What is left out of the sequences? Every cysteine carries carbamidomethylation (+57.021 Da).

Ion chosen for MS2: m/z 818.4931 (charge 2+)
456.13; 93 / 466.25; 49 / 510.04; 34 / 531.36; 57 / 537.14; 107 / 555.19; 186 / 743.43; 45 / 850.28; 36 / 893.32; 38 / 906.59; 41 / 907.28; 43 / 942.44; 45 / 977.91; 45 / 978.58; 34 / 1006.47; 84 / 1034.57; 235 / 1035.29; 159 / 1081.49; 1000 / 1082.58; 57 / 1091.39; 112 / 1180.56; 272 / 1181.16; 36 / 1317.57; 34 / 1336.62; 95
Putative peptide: DAIGVVPGLAVILVGSR (strong, 90%)
Modifications: none
Elemental formula: C74H130N20O21
Theoretical neutral mass: 1634.9719 Da
Mass error: -0.2 ppm
Bonds covered: 6 of 16
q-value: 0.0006
Observed mass: 1634.972 Da
Fragment annotation:
456.13; 93 b5 / 466.25; 49 n/a / 510.04; 34 n/a / 531.36; 57 y5 / 537.14; 107 b6-18 / 555.19; 186 b6 / 743.43; 45 y7 / 850.28; 36 n/a / 893.32; 38 b10 / 906.59; 41 n/a / 907.28; 43 n/a / 942.44; 45 n/a / 977.91; 45 n/a / 978.58; 34 n/a / 1006.47; 84 n/a / 1034.57; 235 n/a / 1035.29; 159 n/a / 1081.49; 1000 y11 / 1082.58; 57 y11 isotope / 1091.39; 112 n/a / 1180.56; 272 y12 / 1181.16; 36 n/a / 1317.57; 34 b14 / 1336.62; 95 y14

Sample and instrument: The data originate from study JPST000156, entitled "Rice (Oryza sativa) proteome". Sample species: Oryza sativa. Recorded for this sample: material: undifferentiated cultured cells; extract: tryptic digest. Proteins were cut into peptides with trypsin. Measurements were performed with LTQ Orbitrap as the instrument. Expect fragment mass errors of up to 0.5 m/z.